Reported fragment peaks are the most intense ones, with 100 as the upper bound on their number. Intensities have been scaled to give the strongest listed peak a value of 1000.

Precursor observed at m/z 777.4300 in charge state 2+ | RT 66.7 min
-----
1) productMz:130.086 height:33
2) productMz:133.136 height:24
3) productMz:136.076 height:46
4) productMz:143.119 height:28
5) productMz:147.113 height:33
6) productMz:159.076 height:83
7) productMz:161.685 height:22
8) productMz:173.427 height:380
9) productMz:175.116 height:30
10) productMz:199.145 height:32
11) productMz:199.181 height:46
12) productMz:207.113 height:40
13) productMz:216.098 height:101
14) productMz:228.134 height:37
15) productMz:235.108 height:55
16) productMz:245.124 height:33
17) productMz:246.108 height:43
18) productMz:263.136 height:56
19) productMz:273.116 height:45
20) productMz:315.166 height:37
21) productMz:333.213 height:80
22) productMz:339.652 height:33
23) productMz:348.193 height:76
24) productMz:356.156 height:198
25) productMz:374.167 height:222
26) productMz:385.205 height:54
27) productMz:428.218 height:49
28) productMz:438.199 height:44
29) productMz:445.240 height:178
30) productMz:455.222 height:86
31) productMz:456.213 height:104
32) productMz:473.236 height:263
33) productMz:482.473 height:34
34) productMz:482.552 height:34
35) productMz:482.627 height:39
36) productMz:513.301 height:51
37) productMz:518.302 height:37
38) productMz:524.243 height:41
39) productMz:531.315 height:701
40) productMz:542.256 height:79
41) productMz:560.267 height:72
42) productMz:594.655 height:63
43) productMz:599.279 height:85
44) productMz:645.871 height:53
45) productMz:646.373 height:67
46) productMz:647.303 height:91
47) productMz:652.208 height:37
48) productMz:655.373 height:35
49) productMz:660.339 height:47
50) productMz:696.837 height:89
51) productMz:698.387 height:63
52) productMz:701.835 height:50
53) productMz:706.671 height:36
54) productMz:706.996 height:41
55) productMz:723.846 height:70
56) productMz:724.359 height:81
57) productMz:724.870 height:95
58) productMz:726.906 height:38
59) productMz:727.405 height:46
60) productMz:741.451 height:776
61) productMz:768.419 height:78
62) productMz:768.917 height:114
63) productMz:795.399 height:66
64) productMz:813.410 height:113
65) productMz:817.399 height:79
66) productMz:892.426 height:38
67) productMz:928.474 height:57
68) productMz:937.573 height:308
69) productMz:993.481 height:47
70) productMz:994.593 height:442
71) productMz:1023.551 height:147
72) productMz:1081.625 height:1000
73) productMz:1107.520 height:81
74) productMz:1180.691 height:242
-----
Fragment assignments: y1-17 at 130.086; y1 at 147.113; b2 at 159.076; internal SQ at 216.098; internal QV at 228.134; b3 at 246.108; internal SQV at 315.166; y2 at 333.213; b4-18 at 356.156; b4 at 374.167; internal PTK(+58.01) at 385.205; a5 at 445.240; b5-18 at 455.222; b5-17 at 456.213; b5 at 473.236; y4-18 at 513.301; y4 at 531.315; b6-18 at 542.256; b6 at 560.267; b7-18 at 599.279; y12-18(2+) at 645.871; y12-17(2+) at 646.373; y14(2+) at 726.906; y14(2+) M+1 at 727.405; y6 at 741.451; parent-18(2+) at 768.419; parent-17(2+) at 768.917; b9-18 at 795.399; b9 at 813.410; y8 at 937.573; y9 at 994.593; b11 at 1023.551; y10 at 1081.625; y11 at 1180.691
Matches:
#1 TGSQVSGPVPLPTK(+58.01)K	moderate
Precursor neutral mass: 1552.845 Da

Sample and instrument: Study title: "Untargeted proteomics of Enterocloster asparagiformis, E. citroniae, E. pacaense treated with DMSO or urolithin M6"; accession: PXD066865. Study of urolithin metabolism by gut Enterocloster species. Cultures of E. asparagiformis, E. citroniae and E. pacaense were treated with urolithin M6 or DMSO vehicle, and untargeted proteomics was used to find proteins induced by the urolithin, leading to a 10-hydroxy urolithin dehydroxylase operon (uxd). Conditions of this sample: material: cell lysate; treatment: vehicle (DMSO); time: 4 h. Peptides were generated by digestion with trypsin. These spectra were measured on Orbitrap Fusion.